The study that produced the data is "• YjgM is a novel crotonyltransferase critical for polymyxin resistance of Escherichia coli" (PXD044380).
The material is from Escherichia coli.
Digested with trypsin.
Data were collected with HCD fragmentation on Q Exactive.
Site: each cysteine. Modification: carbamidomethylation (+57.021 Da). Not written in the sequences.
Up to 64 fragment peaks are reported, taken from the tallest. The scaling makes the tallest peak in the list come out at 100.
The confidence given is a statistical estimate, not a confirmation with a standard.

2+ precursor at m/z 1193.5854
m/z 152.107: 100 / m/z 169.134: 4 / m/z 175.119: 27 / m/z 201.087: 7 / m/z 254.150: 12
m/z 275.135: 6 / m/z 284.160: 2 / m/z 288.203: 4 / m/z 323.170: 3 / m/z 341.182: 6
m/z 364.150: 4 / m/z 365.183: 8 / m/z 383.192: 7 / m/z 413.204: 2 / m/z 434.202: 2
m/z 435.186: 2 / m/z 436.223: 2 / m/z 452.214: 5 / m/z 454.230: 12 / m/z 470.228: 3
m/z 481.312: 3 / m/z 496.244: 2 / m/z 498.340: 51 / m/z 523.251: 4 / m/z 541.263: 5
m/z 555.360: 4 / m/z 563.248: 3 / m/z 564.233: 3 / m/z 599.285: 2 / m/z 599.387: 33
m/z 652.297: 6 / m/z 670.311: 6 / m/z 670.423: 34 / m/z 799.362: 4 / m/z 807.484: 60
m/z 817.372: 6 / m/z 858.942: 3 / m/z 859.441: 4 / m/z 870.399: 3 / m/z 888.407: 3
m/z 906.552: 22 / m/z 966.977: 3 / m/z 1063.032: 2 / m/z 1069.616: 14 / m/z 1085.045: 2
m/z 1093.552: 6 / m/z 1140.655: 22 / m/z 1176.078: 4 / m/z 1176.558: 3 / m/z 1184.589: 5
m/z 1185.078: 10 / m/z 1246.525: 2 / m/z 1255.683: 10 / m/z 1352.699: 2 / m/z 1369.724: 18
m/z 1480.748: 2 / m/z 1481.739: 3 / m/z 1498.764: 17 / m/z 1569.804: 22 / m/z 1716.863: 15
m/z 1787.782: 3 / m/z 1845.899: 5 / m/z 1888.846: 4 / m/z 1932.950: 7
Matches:
- AEGK(cr)SEFAENDAYVHATPLIR	99%
PTMs: crotonylation on K4
Monoisotopic mass: 2385.1601 Da
Mass error: -1.6 ppm
Intensity explained: 79%
Backbone bonds with an ion: 17 of 20
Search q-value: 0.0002
Protein match: Dihydrolipoyllysine-residue acetyltransferase component of pyruvate dehydrogenase complex (aceF, P06959)
Species: Escherichia coli
Neutral mass: 2385.156 Da
Order taken from the database: A1-E2, G3-K4, P18-L19
Ion assignments:
| m/z | ion |
|---|---|
| 175.12 | y1 |
| 201.09 | b2 |
| 254.15 | internal-GK(cr) |
| 284.16 | internal-K(cr)S |
| 288.20 | y2 |
| 323.17 | internal-GK(cr)S-H2O |
| 341.18 | internal-GK(cr)S |
| 364.15 | internal-SEF |
| 365.18 | internal-EGK(cr)-H2O |
| 383.19 | internal-EGK(cr) |
| 413.20 | internal-K(cr)SE |
| 435.19 | internal-SEFA |
| 436.22 | b4-H2O |
| 454.23 | b4 |
| 470.23 | internal-EGK(cr)S |
| 481.31 | y4-NH3 |
| 498.34 | y4 |
| 523.25 | b5-H2O |
| 541.26 | b5 |
| 599.39 | y5 |
| 652.30 | b6-H2O |
| 670.31 | b6 |
| 670.42 | y6 |
| 799.36 | b7-H2O |
| 807.48 | y7 |
| 817.37 | b7 |
| 858.94 | y15 2+ |
| 859.44 | y15 2+ isotope |
| 870.40 | b8-H2O |
| 888.41 | b8 |
| 906.55 | y8 |
| 966.98 | y17 2+ |
| 1069.62 | y9 |
| 1093.55 | y19 2+ |
| 1140.66 | y10 |
| 1184.59 | precursor-H2O 2+ |
| 1185.08 | precursor-NH3 2+ |
| 1246.53 | b11 |
| 1255.68 | y11 |
| 1352.70 | y12-NH3 |
| 1369.72 | y12 |
| 1480.75 | y13-H2O |
| 1481.74 | y13-NH3 |
| 1498.76 | y13 |
| 1569.80 | y14 |
| 1716.86 | y15 |
| 1787.78 | b16 |
| 1845.90 | y16 |
| 1888.85 | b17 |
| 1932.95 | y17 |